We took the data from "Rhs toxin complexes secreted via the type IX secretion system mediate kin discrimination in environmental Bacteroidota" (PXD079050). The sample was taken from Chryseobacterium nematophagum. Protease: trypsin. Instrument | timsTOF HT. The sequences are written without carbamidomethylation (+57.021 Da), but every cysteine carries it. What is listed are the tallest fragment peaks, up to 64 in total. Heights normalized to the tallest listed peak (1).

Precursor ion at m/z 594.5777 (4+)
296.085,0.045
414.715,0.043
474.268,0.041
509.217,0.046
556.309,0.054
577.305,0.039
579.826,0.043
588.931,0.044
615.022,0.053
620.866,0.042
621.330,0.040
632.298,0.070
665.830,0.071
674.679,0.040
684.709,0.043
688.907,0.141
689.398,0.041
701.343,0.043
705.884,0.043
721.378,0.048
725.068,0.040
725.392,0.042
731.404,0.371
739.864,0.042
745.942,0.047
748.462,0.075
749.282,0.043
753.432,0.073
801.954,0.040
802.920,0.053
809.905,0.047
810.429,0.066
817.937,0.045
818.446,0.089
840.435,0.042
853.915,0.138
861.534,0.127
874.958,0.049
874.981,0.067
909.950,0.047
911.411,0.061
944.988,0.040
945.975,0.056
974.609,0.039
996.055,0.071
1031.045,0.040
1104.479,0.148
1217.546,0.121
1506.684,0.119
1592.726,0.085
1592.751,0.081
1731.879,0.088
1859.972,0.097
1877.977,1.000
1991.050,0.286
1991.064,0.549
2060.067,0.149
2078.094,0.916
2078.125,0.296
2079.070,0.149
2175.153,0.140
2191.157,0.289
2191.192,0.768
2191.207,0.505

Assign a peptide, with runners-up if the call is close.
1) AIISLENEEHQHILFDLIIK	confident

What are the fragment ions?
y11++ at 688.907, b12++ at 701.343, y6+ at 748.462, y12++ at 753.432, y14++ at 874.981, y17-NH3++ at 1031.045, y15-H2O+ at 1859.972, y15+ at 1877.977, y16+ at 1991.064, y17-H2O+ at 2060.067, y17+ at 2078.094, y18+ at 2191.192

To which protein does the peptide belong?
ParB/RepB/Spo0J family partition protein (D1632_14630, A0A3M7L7T8), residues 197 to 216.

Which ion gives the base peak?
It is y15+ at m/z 1877.977: the last 15 residues (ENEEHQHILFDLIIK), charge 1+.

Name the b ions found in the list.
b12.